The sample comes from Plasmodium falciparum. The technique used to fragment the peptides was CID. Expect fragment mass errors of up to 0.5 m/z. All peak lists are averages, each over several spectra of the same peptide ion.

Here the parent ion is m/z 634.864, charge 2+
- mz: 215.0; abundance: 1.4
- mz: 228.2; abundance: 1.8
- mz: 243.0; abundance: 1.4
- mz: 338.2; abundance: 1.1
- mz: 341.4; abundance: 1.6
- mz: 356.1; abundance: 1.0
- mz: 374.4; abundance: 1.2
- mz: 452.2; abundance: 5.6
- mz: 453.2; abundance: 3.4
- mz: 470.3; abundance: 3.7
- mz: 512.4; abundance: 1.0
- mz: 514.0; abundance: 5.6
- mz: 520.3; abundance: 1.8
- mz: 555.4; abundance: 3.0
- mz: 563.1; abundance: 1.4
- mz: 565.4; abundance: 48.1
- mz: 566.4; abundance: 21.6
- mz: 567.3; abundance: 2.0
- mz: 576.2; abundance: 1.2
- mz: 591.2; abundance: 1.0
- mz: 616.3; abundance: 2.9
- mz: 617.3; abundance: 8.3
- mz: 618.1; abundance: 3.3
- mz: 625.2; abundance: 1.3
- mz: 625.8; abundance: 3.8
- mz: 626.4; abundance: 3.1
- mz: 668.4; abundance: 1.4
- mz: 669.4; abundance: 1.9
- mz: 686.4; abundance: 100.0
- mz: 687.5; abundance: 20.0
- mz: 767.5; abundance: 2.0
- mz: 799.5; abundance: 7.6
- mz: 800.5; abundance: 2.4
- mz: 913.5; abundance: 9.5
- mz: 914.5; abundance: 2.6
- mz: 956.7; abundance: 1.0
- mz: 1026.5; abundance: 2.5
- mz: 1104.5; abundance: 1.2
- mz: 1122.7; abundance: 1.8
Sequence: ELLNIPTNNIK, very high, 99%
Mods: none | Chemical formula: C56H97N15O18 | Monoisotopic mass: 1267.7136 Da
Assignments:
* 686.4 = y6
* 565.4 = b5-18
* 566.4 = b5-18 13C
* 687.5 = y6 13C
* 913.5 = y8
* 799.5 = y7
* 452.2 = b4-18
* 514.0 = y9^2
* 625.8 = prec-18^2
* 555.4 = a5
* 914.5 = y8 13C
* 1026.5 = y9
* 800.5 = y7 13C